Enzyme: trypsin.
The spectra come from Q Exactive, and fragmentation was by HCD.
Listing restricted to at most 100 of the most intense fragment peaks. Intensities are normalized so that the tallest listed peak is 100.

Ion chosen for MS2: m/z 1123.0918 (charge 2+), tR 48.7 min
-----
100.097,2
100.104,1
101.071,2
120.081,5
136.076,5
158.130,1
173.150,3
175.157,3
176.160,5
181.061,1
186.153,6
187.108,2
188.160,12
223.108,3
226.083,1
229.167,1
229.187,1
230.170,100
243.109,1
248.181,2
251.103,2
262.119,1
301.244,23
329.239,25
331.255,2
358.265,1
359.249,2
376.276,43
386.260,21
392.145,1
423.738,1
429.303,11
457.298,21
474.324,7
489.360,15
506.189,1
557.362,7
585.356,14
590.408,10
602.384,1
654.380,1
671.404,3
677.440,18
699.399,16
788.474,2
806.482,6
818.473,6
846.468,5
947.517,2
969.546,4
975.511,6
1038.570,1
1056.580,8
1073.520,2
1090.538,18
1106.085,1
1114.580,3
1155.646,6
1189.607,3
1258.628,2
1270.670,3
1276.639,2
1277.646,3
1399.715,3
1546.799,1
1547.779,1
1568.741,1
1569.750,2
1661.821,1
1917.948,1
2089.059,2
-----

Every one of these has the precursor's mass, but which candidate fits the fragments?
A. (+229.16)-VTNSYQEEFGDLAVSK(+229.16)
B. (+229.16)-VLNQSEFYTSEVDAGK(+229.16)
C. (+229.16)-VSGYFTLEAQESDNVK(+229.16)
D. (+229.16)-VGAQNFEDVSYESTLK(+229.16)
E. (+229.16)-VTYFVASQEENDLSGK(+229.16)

Candidate D.

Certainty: confident
Ions assigned: 230.170 [whole tag], 376.276 [y1], 329.239 [b1], 301.244 [a1], 386.260 [b2], 457.298 [b3], 677.440 [y4], 1090.538 [b8], 699.399 [b5], 489.360 [y2], 585.356 [b4], 429.303 [a3], 590.408 [y3], 1056.580 [y7], 557.362 [a4], 1155.646 [y8], 818.473 [a6], 975.511 [b7], 806.482 [y5], 120.081 [imm. F], 846.468 [b6], 136.076 [imm. Y], 969.546 [y6], 671.404 [a5], 1270.670 [y9], 1189.607 [b9], 1114.580 [precursor-NH3++], 1399.715 [y10], 1277.646 [b10 isotope], 223.108 [internal SY-CO], 947.517 [a7], 1073.520 [b8-NH3], 1276.639 [b10], 1258.628 [b10-H2O], 101.071 [imm. Q], 1569.750 [b12 isotope], 187.108 [internal VS], 359.249 [y1-NH3], 788.474 [y5-H2O], 251.103 [internal SY], 243.109 [internal QN], 506.189 [internal NFED], 358.265 [a2], 392.145 [internal FED], 262.119 [internal NF], 1038.570 [y7-H2O], 1568.741 [b12], 1546.799 [y11]